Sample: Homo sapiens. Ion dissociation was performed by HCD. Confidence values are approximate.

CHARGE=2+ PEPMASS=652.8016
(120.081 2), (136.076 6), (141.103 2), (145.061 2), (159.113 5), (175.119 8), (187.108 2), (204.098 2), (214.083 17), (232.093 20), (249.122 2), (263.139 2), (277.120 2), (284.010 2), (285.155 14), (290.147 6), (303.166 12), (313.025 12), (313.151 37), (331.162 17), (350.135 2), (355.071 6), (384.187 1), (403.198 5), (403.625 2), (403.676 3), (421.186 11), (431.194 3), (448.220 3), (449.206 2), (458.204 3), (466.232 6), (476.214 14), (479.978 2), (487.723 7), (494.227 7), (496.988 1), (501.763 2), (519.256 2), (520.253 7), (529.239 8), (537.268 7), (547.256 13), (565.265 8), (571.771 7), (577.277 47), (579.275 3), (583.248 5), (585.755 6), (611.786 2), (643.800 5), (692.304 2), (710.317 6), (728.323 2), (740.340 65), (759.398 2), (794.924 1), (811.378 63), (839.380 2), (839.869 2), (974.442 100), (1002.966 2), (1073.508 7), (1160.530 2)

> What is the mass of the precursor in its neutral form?
First m/z − 1.00728, then × 2: 1303.589 Da.

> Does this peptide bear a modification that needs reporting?
Negative.

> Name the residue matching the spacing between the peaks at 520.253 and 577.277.
Observed 57.024, residue mass 57.021, matched to glycine (G).

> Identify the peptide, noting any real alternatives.
SGSVYAYGVMDR
Conf.: high, 99%

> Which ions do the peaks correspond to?
imm. Y = 136.076 | b2 = 145.061 | internal-SV-CO = 159.113 | y1 = 175.119 | internal-SV = 187.108 | a3 = 204.098 | b3-H2O = 214.083 | b3 = 232.093 | internal-VY = 263.139 | y2 = 290.147 | a4 = 303.166 | b4-H2O = 313.151 | b4 = 331.162 | y3 = 421.186 | a5 = 466.232 | b5-H2O = 476.214 | y8²⁺ = 487.723 | b5 = 494.227 | y4 = 520.253 | a6 = 537.268 | b6-H2O = 547.256 | b6 = 565.265 | y10-H2O²⁺ = 571.771 | y5 = 577.277 | prec-H2O²⁺ = 643.800 | b7-H2O = 710.317 | b7 = 728.323 | y6 = 740.340 | y7 = 811.378 | y8 = 974.442 | y9 = 1073.508 | y10 = 1160.530

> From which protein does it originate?
Proteasome subunit beta type-5 (PSMB5, P28074), residues 189 to 200.